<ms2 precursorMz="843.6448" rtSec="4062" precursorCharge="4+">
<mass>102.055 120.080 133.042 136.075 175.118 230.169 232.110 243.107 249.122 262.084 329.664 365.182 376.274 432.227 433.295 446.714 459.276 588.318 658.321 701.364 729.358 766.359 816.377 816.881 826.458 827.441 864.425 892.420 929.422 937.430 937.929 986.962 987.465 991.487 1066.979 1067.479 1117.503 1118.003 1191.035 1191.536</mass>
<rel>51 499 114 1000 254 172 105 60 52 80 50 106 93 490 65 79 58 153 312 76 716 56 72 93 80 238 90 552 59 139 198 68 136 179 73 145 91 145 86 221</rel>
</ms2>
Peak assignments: 136.075: imm Y; 729.358: b5; 892.420: b6; 120.080: imm F; 432.227: b2; 658.321: b4; 175.118: y1; 1191.536: y19++ isotope; 937.929: y15++ isotope; 991.487: b7; 230.169: intact tag; 588.318: y4; 1118.003: y18++ isotope; 1067.479: y17++ isotope; 937.430: y15++; 987.465: y16++ isotope; 133.042: imm C(cam); 816.881: y13++ isotope; 1117.503: y18++; 864.425: a6; 1191.035: y19++; 262.084: int TC(+57.02); 701.364: a5; 1066.979: y17++; 816.377: y13++; 986.962: y16++; 243.107: int NQ; 459.276: y3; 249.122: int FT; 102.055: imm E
Match: (+229.16)-SDPEAYVFTC(+57.02)VNQTAEQQELEDEQRR 99%
Theoretical neutral mass: 3370.5575 Da | Precursor neutral mass: 3370.550 Da | Termini: one end was not made by the enzyme | Residues the ladder does not order: S1-D2, P3-E4, N12-Q13, T14-D22, Q24-R25

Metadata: The sample was obtained from Mus musculus. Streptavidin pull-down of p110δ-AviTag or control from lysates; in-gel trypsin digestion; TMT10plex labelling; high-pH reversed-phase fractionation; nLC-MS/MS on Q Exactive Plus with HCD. The sample: material: CD4+ T cell blasts; extract: streptavidin affinity purification; mixed: p110δ-AviTag vs control pull-down, unstimulated vs TCR-stimulated. Proteins were subjected to digestion with trypsin. The measurements used Q Exactive Plus as the mass spectrometer and HCD for fragmentation.